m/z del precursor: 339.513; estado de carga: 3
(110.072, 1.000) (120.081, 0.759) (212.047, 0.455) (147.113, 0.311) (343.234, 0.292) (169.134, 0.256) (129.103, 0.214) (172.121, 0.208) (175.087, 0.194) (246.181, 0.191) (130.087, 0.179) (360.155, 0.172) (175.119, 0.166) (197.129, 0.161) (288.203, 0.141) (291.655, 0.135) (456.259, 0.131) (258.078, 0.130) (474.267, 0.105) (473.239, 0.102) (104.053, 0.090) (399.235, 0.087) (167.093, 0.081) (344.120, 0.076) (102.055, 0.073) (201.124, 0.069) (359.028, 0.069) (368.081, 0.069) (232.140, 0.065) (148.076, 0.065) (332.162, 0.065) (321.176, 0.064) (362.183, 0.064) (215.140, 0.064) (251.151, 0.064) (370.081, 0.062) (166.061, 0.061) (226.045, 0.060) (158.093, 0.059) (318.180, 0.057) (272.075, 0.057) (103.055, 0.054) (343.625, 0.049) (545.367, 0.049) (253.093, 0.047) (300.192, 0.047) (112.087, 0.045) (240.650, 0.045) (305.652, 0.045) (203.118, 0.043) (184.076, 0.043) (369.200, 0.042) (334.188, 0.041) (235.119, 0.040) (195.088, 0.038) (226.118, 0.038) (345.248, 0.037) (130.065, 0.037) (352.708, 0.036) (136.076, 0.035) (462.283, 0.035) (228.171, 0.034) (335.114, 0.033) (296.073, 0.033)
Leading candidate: M[+15.9949]FEIHPVK - strong
Molecular formula: C47H73N11O12S; Monoisotopic mass: 1015.5161 Da; Intensity explained: 57%; Residues whose order the peaks leave open: M1-I4
Fragment assignments:
| m/z | ion |
|---|---|
| 110.072 | imm(H) |
| 120.081 | imm(F) |
| 147.113 | y1 |
| 343.234 | y3 |
| 169.134 | internal PV-CO |
| 129.103 | y1-H2O |
| 172.121 | y3 2+ |
| 246.181 | y2 |
| 130.087 | y1-NH3 |
| 360.155 | b3-CH4SO |
| 197.129 | internal PV |
| 473.239 | b4-CH4SO |
| 104.053 | imm(M) |
| 102.055 | imm(E) |
| 251.151 | internal IH |
| 318.180 | prec-CH4SO 3+ |
| 240.650 | y4 2+ |
| 334.188 | internal HPV |
| 235.119 | internal HP |
| 352.708 | y6-H2O 2+ |
| 462.283 | y4-H2O |
| 228.171 | y2-H2O |

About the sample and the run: enzyme=trypsin. Peptides were fragmented with HCD and the spectra were recorded on Q Exactive HF.